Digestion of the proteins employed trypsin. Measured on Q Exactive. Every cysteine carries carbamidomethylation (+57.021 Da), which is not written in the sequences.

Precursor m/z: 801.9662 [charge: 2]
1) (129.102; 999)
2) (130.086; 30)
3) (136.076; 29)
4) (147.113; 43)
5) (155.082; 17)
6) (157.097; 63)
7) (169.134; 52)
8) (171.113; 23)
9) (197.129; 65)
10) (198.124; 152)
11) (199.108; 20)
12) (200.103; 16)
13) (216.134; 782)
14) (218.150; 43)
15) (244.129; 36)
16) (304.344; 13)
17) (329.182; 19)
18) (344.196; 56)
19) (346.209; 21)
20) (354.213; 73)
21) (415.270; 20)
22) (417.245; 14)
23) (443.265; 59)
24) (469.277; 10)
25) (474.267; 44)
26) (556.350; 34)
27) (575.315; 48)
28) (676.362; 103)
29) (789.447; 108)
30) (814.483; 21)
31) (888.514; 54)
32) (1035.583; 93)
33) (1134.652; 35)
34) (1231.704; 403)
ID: GVSKPVFVITTGAQAK
Reliability: 0.99
Mods: none; Precursor mass error: +2.3 ppm; Matched intensity: 92%; Cleavages seen: 14 of 15; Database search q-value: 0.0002; Order taken from the database: G1-V2
Matched peaks: a2+ at 129.102; a3+ at 216.134; y12+ at 1231.704; y8+ at 789.447; y7+ at 676.362; y10+ at 1035.583; b4-H2O+ at 354.213; internal PV at 197.129; b2+ at 157.097; internal PVFV at 443.265; internal PVF at 344.196; y9+ at 888.514; internal PV-CO at 169.134; y6+ at 575.315; y5+ at 474.267; y1+ at 147.113; y2+ at 218.150; b3+ at 244.129; y11+ at 1134.652; internal PVFVI at 556.350; y1-NH3+ at 130.086; b8+ at 814.483; y3+ at 346.209; y3-NH3+ at 329.182; internal AQ at 200.103; y4+ at 417.245; b5+ at 469.277